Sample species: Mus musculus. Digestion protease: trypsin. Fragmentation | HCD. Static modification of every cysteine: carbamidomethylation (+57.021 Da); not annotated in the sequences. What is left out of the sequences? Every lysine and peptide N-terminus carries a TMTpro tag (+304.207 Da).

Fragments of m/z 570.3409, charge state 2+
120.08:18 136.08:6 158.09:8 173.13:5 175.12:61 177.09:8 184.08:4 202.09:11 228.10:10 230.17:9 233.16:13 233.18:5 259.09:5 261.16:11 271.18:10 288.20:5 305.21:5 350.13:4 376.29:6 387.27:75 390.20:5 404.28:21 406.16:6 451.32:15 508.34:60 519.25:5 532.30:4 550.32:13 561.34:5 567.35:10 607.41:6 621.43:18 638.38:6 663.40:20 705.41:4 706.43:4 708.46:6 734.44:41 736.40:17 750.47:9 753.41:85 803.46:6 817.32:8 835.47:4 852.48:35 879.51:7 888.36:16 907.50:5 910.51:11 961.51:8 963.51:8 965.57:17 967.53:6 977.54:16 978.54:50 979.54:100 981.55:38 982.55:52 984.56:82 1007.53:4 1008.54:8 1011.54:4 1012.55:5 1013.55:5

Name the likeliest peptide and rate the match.
VYADVLR 99%

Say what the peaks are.
175.12 y1, 288.20 y2, 387.27 y3, 736.40 y6, 404.28 b1, 567.35 b2, 638.38 b3, 753.41 b4, 852.48 b5, 965.57 b6, 158.09 y1-NH3, 271.18 y2-NH3, 376.29 a1, 561.34 p-H2O(2+), 350.13 int YAD, 136.08 imm. Y, 305.21 tag ion

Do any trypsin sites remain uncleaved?
None were missed.

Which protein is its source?
COP9 signalosome complex subunit 7a (Cops7a, Q9CZ04), residues 136 to 142.